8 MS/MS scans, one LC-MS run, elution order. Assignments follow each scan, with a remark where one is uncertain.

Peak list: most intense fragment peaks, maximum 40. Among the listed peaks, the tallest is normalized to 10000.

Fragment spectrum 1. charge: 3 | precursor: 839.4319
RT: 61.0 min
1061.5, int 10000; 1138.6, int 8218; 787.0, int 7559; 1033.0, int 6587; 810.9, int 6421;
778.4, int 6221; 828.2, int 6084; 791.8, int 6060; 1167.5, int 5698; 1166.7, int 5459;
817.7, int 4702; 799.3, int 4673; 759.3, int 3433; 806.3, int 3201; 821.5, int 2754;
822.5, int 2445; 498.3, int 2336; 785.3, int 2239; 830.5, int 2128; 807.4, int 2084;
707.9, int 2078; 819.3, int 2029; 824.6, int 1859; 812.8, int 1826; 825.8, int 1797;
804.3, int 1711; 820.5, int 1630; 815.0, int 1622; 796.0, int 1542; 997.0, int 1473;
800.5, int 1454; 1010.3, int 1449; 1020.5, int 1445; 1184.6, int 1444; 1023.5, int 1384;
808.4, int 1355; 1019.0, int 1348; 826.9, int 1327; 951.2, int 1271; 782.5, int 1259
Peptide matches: unassigned
Observed mass: 2515.274 Da

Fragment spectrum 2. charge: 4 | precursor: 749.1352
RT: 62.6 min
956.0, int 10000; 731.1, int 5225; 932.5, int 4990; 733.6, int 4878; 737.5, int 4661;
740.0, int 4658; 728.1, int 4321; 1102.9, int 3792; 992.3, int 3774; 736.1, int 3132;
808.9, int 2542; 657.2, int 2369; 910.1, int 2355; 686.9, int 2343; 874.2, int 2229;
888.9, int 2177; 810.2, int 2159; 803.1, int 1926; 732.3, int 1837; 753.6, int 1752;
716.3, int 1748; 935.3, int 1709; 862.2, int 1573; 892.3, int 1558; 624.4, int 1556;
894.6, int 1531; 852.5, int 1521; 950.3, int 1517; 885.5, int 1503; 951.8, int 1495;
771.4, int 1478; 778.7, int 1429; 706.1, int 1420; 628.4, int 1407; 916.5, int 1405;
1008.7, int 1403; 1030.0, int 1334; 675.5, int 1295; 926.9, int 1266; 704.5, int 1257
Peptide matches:
#1 KALQEAH[+57.0215]QQALDDLQAEEDKVNTLTK (10%)
#2 K[+57.0215]ALQEAHQQALDDLQAEEDKVNTLTK (10%)
#3 [+57.0215]-KALQEAHQQALDDLQAEEDKVNTLTK (10%)
#4 KALQE[+57.0215]AHQQALDDLQAEEDKVNTLTK (5%)
Observed mass: 2992.512 Da
Identified fragments for the leading candidate:
956.0, int 10000 "y25(3+)"; 731.1, int 5225 "b19(3+)"; 932.5, int 4990 "y24(3+)"; 733.6, int 4878 "none"; 737.5, int 4661 "none";
740.0, int 4658 "none"; 728.1, int 4321 "none"; 1102.9, int 3792 "none"; 992.3, int 3774 "none"; 736.1, int 3132 "none";
808.9, int 2542 "none"; 657.2, int 2369 "none"; 910.1, int 2355 "none"; 686.9, int 2343 "none"; 874.2, int 2229 "b15(2+)";
888.9, int 2177 "none"; 810.2, int 2159 "none"; 803.1, int 1926 "none"; 732.3, int 1837 "none"; 753.6, int 1752 "b13(2+)";
716.3, int 1748 "none"; 935.3, int 1709 "none"; 862.2, int 1573 "none"; 892.3, int 1558 "none"; 624.4, int 1556 "y11(2+) or b6-NH3";
894.6, int 1531 "none"; 852.5, int 1521 "none"; 950.3, int 1517 "none"; 885.5, int 1503 "none"; 951.8, int 1495 "y17(2+)";
771.4, int 1478 "none"; 778.7, int 1429 "none"; 706.1, int 1420 "none"; 628.4, int 1407 "none"; 916.5, int 1405 "y16(2+) or b24(3+)";
1008.7, int 1403 "none"; 1030.0, int 1334 "none"; 675.5, int 1295 "y6"; 926.9, int 1266 "none"; 704.5, int 1257 "none"

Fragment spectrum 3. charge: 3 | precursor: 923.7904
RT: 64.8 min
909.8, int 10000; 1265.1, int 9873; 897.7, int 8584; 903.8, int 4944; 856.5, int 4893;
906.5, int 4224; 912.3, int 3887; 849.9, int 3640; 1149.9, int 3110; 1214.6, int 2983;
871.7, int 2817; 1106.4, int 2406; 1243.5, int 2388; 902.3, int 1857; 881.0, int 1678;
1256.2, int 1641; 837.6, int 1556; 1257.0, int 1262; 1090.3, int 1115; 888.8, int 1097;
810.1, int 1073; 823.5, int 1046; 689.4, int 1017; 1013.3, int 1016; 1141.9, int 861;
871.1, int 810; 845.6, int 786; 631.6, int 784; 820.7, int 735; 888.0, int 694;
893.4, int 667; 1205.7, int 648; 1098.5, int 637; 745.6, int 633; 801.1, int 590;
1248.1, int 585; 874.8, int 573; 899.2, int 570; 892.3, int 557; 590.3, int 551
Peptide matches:
#1 LQTESGEYSR[+0.9840]QLDEKDSLVSQLSR (20%)
#2 LQTESGEYSRQ[+0.9840]LDEKDSLVSQLSR (20%)
Observed mass: 2768.349 Da
Identified fragments for the leading candidate:
909.8, int 10000 "none"; 1265.1, int 9873 "none"; 897.7, int 8584 "none"; 903.8, int 4944 "none"; 856.5, int 4893 "none";
906.5, int 4224 "none"; 912.3, int 3887 "none"; 849.9, int 3640 "none"; 1149.9, int 3110 "y20(2+)"; 1214.6, int 2983 "none";
871.7, int 2817 "none"; 1106.4, int 2406 "y19(2+)"; 1243.5, int 2388 "none"; 902.3, int 1857 "none"; 881.0, int 1678 "none";
1256.2, int 1641 "none"; 837.6, int 1556 "none"; 1257.0, int 1262 "none"; 1090.3, int 1115 "b19(2+)"; 888.8, int 1097 "none";
810.1, int 1073 "none"; 823.5, int 1046 "none"; 689.4, int 1017 "y6"; 1013.3, int 1016 "y17(2+)"; 1141.9, int 861 "none";
871.1, int 810 "none"; 845.6, int 786 "none"; 631.6, int 784 "none"; 820.7, int 735 "none"; 888.0, int 694 "y15(2+)";
893.4, int 667 "none"; 1205.7, int 648 "none"; 1098.5, int 637 "none"; 745.6, int 633 "none"; 801.1, int 590 "none";
1248.1, int 585 "none"; 874.8, int 573 "none"; 899.2, int 570 "none"; 892.3, int 557 "none"; 590.3, int 551 "y5"

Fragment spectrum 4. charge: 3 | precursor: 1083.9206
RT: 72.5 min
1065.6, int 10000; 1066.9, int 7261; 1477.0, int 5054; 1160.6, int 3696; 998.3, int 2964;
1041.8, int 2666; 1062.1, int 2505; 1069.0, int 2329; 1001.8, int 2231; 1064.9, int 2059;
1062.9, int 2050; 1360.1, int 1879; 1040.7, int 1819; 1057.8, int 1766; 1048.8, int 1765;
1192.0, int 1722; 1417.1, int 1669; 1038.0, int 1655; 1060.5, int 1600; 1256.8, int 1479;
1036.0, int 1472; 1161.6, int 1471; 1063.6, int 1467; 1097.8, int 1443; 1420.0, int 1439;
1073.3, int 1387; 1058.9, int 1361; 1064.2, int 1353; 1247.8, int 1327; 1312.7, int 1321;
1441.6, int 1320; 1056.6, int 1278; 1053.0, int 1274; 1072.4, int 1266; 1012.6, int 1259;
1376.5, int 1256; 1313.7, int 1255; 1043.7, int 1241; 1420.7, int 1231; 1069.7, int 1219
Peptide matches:
#1 [+57.0215]-KIAEQELLDASERVQLLHTQNTSLINTK (10%)
#2 K[+57.0215]IAEQELLDASERVQLLHTQNTSLINTK (10%)
#3 KIAE[+57.0215]QELLDASERVQLLHTQNTSLINTK (5%)
Observed mass: 3248.740 Da
Identified fragments for the leading candidate:
1065.6, int 10000 "none"; 1066.9, int 7261 "none"; 1477.0, int 5054 "none"; 1160.6, int 3696 "none"; 998.3, int 2964 "y17(2+)";
1041.8, int 2666 "y18(2+)"; 1062.1, int 2505 "none"; 1069.0, int 2329 "none"; 1001.8, int 2231 "none"; 1064.9, int 2059 "none";
1062.9, int 2050 "none"; 1360.1, int 1879 "none"; 1040.7, int 1819 "none"; 1057.8, int 1766 "none"; 1048.8, int 1765 "none";
1192.0, int 1722 "none"; 1417.1, int 1669 "none"; 1038.0, int 1655 "none"; 1060.5, int 1600 "none"; 1256.8, int 1479 "y11";
1036.0, int 1472 "none"; 1161.6, int 1471 "none"; 1063.6, int 1467 "none"; 1097.8, int 1443 "none"; 1420.0, int 1439 "none";
1073.3, int 1387 "none"; 1058.9, int 1361 "none"; 1064.2, int 1353 "none"; 1247.8, int 1327 "y22(2+)"; 1312.7, int 1321 "none";
1441.6, int 1320 "none"; 1056.6, int 1278 "none"; 1053.0, int 1274 "none"; 1072.4, int 1266 "none"; 1012.6, int 1259 "none";
1376.5, int 1256 "y24(2+)"; 1313.7, int 1255 "none"; 1043.7, int 1241 "none"; 1420.7, int 1231 "none"; 1069.7, int 1219 "none"

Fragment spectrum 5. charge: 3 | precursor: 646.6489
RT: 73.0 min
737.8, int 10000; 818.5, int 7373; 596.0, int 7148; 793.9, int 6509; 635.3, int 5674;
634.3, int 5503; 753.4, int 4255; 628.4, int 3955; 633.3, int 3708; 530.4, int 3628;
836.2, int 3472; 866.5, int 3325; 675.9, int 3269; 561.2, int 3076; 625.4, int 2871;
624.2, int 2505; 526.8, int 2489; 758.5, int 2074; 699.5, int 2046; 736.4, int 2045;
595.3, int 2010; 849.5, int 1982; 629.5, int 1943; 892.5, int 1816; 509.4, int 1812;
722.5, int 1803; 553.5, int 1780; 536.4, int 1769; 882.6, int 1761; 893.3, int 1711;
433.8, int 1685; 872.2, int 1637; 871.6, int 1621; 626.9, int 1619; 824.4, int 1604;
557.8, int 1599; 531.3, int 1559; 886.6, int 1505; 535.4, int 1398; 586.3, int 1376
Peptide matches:
#1 [+43.0058]-HADSVAELGEQIDNLQR (85%)
Modified residues: carbamylation on the N-terminus | Precursor mass error: +0.5 ppm | Cleavages seen: 7 of 16 | Observed mass: 1936.925 Da | Order not shown by the fragments: H1-E7, G9-E10, I12-D13, N14-L15
Identified fragments:
737.8, int 10000 "none"; 818.5, int 7373 "b15(2+)"; 596.0, int 7148 "none"; 793.9, int 6509 "none"; 635.3, int 5674 "none";
634.3, int 5503 "none"; 753.4, int 4255 "b7"; 628.4, int 3955 "none"; 633.3, int 3708 "none"; 530.4, int 3628 "y4";
836.2, int 3472 "none"; 866.5, int 3325 "b8"; 675.9, int 3269 "none"; 561.2, int 3076 "none"; 625.4, int 2871 "none";
624.2, int 2505 "none"; 526.8, int 2489 "b10(2+)"; 758.5, int 2074 "y6"; 699.5, int 2046 "none"; 736.4, int 2045 "none";
595.3, int 2010 "none"; 849.5, int 1982 "none"; 629.5, int 1943 "none"; 892.5, int 1816 "none"; 509.4, int 1812 "none";
722.5, int 1803 "none"; 553.5, int 1780 "none"; 536.4, int 1769 "none"; 882.6, int 1761 "b16(2+)"; 893.3, int 1711 "none";
433.8, int 1685 "b8(2+)"; 872.2, int 1637 "none"; 871.6, int 1621 "none"; 626.9, int 1619 "none"; 824.4, int 1604 "none";
557.8, int 1599 "none"; 531.3, int 1559 "y4 iso1"; 886.6, int 1505 "y7"; 535.4, int 1398 "none"; 586.3, int 1376 "none"

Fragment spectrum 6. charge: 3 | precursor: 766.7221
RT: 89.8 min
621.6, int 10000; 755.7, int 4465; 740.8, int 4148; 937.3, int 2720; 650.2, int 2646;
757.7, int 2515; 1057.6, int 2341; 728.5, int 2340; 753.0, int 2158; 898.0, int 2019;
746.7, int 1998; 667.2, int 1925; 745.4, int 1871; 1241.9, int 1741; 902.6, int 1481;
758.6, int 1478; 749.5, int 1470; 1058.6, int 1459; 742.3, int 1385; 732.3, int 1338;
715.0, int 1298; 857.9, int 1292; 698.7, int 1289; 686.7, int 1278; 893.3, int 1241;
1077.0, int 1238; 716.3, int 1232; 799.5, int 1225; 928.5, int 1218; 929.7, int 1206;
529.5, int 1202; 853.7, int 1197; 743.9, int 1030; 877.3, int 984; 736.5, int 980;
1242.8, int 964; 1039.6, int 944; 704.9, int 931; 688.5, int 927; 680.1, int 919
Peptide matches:
#1 [+57.0215]-EVKQQEEEPEIDVWELLK (10%)
#2 EVK[+57.0215]QQEEEPEIDVWELLK (5%)
#3 EVKQQEE[+57.0215]EPEIDVWELLK (5%)
Observed mass: 2297.144 Da
Identified fragments for the leading candidate:
621.6, int 10000 "y10(2+)"; 755.7, int 4465 "none"; 740.8, int 4148 "none"; 937.3, int 2720 "none"; 650.2, int 2646 "none";
757.7, int 2515 "none"; 1057.6, int 2341 "b8"; 728.5, int 2340 "none"; 753.0, int 2158 "none"; 898.0, int 2019 "none";
746.7, int 1998 "none"; 667.2, int 1925 "none"; 745.4, int 1871 "none"; 1241.9, int 1741 "y10"; 902.6, int 1481 "y7";
758.6, int 1478 "none"; 749.5, int 1470 "none"; 1058.6, int 1459 "b8 iso1"; 742.3, int 1385 "none"; 732.3, int 1338 "none";
715.0, int 1298 "none"; 857.9, int 1292 "none"; 698.7, int 1289 "none"; 686.7, int 1278 "none"; 893.3, int 1241 "none";
1077.0, int 1238 "b17(2+)"; 716.3, int 1232 "none"; 799.5, int 1225 "b6"; 928.5, int 1218 "b7"; 929.7, int 1206 "none";
529.5, int 1202 "b8(2+)"; 853.7, int 1197 "none"; 743.9, int 1030 "none"; 877.3, int 984 "none"; 736.5, int 980 "none";
1242.8, int 964 "y10 iso1"; 1039.6, int 944 "b8-H2O"; 704.9, int 931 "y17(3+)"; 688.5, int 927 "y5"; 680.1, int 919 "none"

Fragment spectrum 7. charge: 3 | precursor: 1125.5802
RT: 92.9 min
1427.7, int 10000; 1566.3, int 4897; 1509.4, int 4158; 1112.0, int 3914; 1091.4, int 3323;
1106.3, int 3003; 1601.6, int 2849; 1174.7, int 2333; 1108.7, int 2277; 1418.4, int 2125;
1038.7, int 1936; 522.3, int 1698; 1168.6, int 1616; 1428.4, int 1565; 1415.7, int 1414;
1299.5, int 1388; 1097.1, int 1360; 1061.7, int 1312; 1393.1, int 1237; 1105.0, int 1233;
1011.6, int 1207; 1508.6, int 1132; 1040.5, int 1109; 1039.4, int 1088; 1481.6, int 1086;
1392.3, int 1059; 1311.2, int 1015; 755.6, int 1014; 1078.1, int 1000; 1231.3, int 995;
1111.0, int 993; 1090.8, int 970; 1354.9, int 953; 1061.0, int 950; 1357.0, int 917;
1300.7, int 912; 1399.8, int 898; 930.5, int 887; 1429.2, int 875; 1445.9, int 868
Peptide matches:
#1 [+57.0215]-AALSAGKVPPETIDSVIVGNVMQSSSDAAYLAR (25%)
#2 AALSAGK[+57.0215]VPPETIDSVIVGNVMQSSSDAAYLAR (10%)
Observed mass: 3373.719 Da
Identified fragments for the leading candidate:
1427.7, int 10000 "b29(2+)"; 1566.3, int 4897 "none"; 1509.4, int 4158 "none"; 1112.0, int 3914 "none"; 1091.4, int 3323 "none";
1106.3, int 3003 "none"; 1601.6, int 2849 "none"; 1174.7, int 2333 "none"; 1108.7, int 2277 "none"; 1418.4, int 2125 "b29-H2O(2+)";
1038.7, int 1936 "b21(2+)"; 522.3, int 1698 "y4"; 1168.6, int 1616 "y11"; 1428.4, int 1565 "none"; 1415.7, int 1414 "none";
1299.5, int 1388 "y12"; 1097.1, int 1360 "none"; 1061.7, int 1312 "none"; 1393.1, int 1237 "none"; 1105.0, int 1233 "none";
1011.6, int 1207 "none"; 1508.6, int 1132 "b30(2+)"; 1040.5, int 1109 "y10"; 1039.4, int 1088 "none"; 1481.6, int 1086 "none";
1392.3, int 1059 "none"; 1311.2, int 1015 "none"; 755.6, int 1014 "b8"; 1078.1, int 1000 "none"; 1231.3, int 995 "none";
1111.0, int 993 "none"; 1090.8, int 970 "none"; 1354.9, int 953 "none"; 1061.0, int 950 "none"; 1357.0, int 917 "none";
1300.7, int 912 "y12 iso1"; 1399.8, int 898 "none"; 930.5, int 887 "none"; 1429.2, int 875 "none"; 1445.9, int 868 "none"

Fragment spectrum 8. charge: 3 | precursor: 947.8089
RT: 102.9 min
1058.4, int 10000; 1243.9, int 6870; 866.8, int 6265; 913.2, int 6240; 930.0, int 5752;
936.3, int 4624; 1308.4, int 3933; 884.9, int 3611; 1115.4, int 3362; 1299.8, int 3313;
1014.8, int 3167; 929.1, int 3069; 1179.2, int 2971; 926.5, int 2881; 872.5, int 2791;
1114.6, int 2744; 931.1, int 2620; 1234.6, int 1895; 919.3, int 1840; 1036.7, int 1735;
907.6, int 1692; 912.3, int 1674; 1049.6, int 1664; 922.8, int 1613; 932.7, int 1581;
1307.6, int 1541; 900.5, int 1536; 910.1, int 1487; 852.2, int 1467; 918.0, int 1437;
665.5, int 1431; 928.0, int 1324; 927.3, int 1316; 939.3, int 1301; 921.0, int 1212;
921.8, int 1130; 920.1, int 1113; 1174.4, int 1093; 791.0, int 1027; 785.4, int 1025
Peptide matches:
#1 NLQEEISDLTEQLGSTGK[+43.0058]SIHELEK (35%)
Observed mass: 2840.405 Da
Identified fragments:
1058.4, int 10000 "y19(2+)"; 1243.9, int 6870 "y22(2+)"; 866.8, int 6265 "none"; 913.2, int 6240 "none"; 930.0, int 5752 "none";
936.3, int 4624 "none"; 1308.4, int 3933 "none"; 884.9, int 3611 "none"; 1115.4, int 3362 "none"; 1299.8, int 3313 "none";
1014.8, int 3167 "y18(2+)"; 929.1, int 3069 "none"; 1179.2, int 2971 "y21(2+)"; 926.5, int 2881 "none"; 872.5, int 2791 "none";
1114.6, int 2744 "y20(2+)"; 931.1, int 2620 "none"; 1234.6, int 1895 "none"; 919.3, int 1840 "none"; 1036.7, int 1735 "none";
907.6, int 1692 "none"; 912.3, int 1674 "none"; 1049.6, int 1664 "none"; 922.8, int 1613 "none"; 932.7, int 1581 "none";
1307.6, int 1541 "y23(2+)"; 900.5, int 1536 "y16(2+)"; 910.1, int 1487 "y24(3+)"; 852.2, int 1467 "none"; 918.0, int 1437 "none";
665.5, int 1431 "none"; 928.0, int 1324 "none"; 927.3, int 1316 "none"; 939.3, int 1301 "none"; 921.0, int 1212 "none";
921.8, int 1130 "none"; 920.1, int 1113 "none"; 1174.4, int 1093 "none"; 791.0, int 1027 "none"; 785.4, int 1025 "y14(2+)"

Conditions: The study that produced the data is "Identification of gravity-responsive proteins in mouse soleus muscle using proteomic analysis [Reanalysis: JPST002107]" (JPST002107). Sample origin: Mus musculus. The enzyme used for digestion was trypsin. The mass spectrometer used for acquisition was LTQ Orbitrap Elite. Low-resolution MS/MS; allow 0.5 m/z on fragment masses.